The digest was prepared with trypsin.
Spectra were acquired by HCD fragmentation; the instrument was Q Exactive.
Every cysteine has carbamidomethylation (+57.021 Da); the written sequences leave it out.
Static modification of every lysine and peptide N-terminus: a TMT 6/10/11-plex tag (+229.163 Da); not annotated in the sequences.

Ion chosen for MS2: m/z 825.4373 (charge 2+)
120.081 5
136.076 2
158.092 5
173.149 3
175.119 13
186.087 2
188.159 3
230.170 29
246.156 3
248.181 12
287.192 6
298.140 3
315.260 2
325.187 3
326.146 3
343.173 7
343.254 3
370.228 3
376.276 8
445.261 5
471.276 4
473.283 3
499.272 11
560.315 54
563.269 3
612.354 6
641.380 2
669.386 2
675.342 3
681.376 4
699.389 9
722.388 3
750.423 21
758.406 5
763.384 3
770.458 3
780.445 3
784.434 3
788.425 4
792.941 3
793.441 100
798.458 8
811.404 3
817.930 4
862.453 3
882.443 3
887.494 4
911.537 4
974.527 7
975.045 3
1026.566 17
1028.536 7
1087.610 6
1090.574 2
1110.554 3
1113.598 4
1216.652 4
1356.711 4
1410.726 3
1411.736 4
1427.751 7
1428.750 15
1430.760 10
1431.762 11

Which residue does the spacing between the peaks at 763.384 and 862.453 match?
For a gap of 99.069, the match is valine (V), with residue mass 99.068.

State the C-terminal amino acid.
That is arginine (R).

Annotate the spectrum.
{"y1 +R": 175.119, "y2 +A": 246.156, "y4 +LN": 473.283, "y5 +S": 560.315, "y6 +D": 675.342, "y7 +L": 788.425, "y8 +V": 887.494, "y9 +S": 974.527, "y10 +L": 1087.610, "y11 +E": 1216.652, "b1 +G": 287.192, "b3 +M(ox)E": 563.269, "b5 +LS": 763.384, "b6 +V": 862.453, "b8 +LD": 1090.574, "y1-NH3": 158.092, "y3-NH3": 343.173, "b2-CH4SO": 370.228, "b3-CH4SO": 499.272, "b4-CH4SO": 612.354, "b5-CH4SO": 699.389, "b6-CH4SO": 798.458, "b7-CH4SO": 911.537, "b8-CH4SO": 1026.566, "b9-CH4SO": 1113.598, "precursor-CH4SO²⁺": 793.441, "cleaved tag": 230.170}

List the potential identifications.
- GM(ox)ELSVLDSLNAR: almost certain

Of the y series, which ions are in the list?
y1, y2, y4, y5, y6, y7, y8, y9, y10 and y11.

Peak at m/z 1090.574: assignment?
That peak, m/z 1090.574, is b8: the first 8 residues (GMELSVLD), charge 1+.

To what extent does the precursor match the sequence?
Calculated m/z: 825.4401; error: -3.4 ppm.

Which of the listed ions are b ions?
b1, b3, b5, b6 and b8.